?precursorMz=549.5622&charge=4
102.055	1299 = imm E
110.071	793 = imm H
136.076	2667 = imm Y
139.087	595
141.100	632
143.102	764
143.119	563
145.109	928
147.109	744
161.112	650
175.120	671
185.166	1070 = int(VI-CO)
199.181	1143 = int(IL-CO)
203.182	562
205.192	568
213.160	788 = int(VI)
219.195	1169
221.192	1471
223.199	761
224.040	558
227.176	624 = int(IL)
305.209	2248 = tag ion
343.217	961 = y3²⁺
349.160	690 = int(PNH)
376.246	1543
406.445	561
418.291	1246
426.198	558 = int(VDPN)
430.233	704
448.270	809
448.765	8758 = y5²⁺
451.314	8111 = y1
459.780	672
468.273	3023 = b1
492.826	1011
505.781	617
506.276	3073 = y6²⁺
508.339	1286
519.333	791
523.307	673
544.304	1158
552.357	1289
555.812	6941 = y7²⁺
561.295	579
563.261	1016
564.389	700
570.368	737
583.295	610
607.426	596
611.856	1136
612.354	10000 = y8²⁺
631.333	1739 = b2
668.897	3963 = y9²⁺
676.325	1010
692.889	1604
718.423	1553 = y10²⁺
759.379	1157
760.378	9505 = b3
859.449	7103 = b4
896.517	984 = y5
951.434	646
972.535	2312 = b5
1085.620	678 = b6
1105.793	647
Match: [iTRAQ8plex]-YYEVILVDPNHPK[iTRAQ8plex]
P(correct): 99%
Other candidates: n/a
Modified residues: an iTRAQ 8-plex tag on the N-terminus and an iTRAQ 8-plex tag on K13
Molecular formula: C89[13C]14H159N23[15N]2O27
Theoretical neutral mass: 2194.2248 Da
Residues whose order the peaks leave open: P9-N10, H11-P12

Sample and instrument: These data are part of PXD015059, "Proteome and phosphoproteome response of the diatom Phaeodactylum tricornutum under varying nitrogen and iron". The origin of the sample is Phaeodactylum tricornutum. Sample conditions: material: cells. The protease here was trypsin. The data come from LTQ Orbitrap Velos.